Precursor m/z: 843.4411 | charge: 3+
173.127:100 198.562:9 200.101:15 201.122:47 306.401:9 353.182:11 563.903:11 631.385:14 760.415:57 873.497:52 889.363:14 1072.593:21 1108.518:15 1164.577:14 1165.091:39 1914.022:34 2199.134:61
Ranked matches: {"SLEGDLEDLKDQIAQLEASLAAAK": "90%"}
Elemental formula: C108H182N28O41
Precursor mass error: -0.1 ppm
Bonds covered: 5 of 23
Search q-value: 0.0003
Protein: Lamin-B1 (LMNB1, P20700)
Position in protein: 158-181
Neutral mass: 2527.301 Da
Annotated peaks: 173.127 = a2; 200.101 = internal-AQ; 201.122 = b2; 760.415 = y8; 873.497 = y9; 1072.593 = y11; 2199.134 = y21

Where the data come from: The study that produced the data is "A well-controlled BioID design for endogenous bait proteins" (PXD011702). Source organism: Homo sapiens. The study develops a BioID proximity-labelling design for endogenous p53 in which a T2A-BirA* module is knocked into the TP53 locus and a base editor converts T2A cleavage into a p53-BirA* fusion, giving isogenic control and bait populations. Endogenous-design samples are compared with forced overexpression of p53-BirA* and parental controls by label-free quantification after doxorubicin treatment, in biological triplicate. Recorded for this sample: strain: HCT116; material: cells; treatment: doxorubicin and biotin; dose: doxorubicin 1 µM; biotin 50 µM; time: 24 h; medium: McCoy's 5A with dialyzed FBS; extract: streptavidin enrichment of biotinylated proteins. Proteins were proteolysed with trypsin. Recorded on Q Exactive. The peak lists were processed by MaxQuant, which moves fragments of known charge to their 1+ m/z.